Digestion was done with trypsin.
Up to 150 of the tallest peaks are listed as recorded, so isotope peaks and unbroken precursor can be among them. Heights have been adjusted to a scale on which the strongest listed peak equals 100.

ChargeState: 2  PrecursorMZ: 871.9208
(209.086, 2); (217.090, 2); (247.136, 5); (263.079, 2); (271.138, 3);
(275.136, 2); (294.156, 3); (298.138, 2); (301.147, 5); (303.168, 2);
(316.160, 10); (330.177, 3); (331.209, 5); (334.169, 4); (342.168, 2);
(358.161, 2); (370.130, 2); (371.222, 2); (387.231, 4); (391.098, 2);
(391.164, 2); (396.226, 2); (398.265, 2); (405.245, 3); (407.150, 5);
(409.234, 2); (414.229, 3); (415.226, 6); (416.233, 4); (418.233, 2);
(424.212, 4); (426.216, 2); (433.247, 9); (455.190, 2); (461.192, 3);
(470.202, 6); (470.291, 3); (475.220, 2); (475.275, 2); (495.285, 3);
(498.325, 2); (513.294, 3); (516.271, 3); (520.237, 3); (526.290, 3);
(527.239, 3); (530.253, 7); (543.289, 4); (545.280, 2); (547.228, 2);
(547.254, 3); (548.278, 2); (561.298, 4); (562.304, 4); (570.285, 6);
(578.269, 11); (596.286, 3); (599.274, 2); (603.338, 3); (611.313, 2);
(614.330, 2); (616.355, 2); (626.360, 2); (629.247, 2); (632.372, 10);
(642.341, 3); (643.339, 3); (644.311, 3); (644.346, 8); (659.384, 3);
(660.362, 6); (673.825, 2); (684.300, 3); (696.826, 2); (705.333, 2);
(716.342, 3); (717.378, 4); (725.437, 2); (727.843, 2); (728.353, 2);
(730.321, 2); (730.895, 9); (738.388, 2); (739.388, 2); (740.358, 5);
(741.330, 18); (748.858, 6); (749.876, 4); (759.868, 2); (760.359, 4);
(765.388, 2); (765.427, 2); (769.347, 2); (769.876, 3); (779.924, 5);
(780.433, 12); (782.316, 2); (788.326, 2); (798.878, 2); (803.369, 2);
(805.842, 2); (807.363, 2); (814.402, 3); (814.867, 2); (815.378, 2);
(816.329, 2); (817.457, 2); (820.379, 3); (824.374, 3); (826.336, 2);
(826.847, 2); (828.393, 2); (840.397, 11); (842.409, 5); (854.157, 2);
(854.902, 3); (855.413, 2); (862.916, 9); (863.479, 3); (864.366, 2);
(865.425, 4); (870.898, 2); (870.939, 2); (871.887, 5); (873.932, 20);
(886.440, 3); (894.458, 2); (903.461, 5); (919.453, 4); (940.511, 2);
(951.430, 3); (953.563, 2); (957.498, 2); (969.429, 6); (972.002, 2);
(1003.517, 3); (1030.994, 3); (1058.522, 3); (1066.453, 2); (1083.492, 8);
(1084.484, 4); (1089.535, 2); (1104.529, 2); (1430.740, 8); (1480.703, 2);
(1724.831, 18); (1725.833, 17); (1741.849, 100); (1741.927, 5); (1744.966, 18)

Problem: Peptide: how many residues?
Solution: 15 amino acid residues.

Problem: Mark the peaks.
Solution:
741.330,y6
578.269,y5
840.397,y7
316.160,b3-H2O
632.372,a6
862.916,prec-H2O++
433.247,b4
1083.492,y9
530.253,b5-NH3
415.226,b4-H2O
969.429,y8
748.858,y13++
660.362,b6
903.461,b8
301.147,internal SVN
331.209,y3
740.358,y13-NH3++
334.169,b3
405.245,a4
886.440,b8-NH3
951.430,y8-H2O
414.229,internal SVNL
643.339,b6-NH3
418.233,y4
696.826,y12-NH3++
705.333,y12++
1066.453,y9-NH3

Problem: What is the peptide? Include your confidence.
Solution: {"VFSVNLNEVYC[Carbamidomethyl]SGVR": 0.99}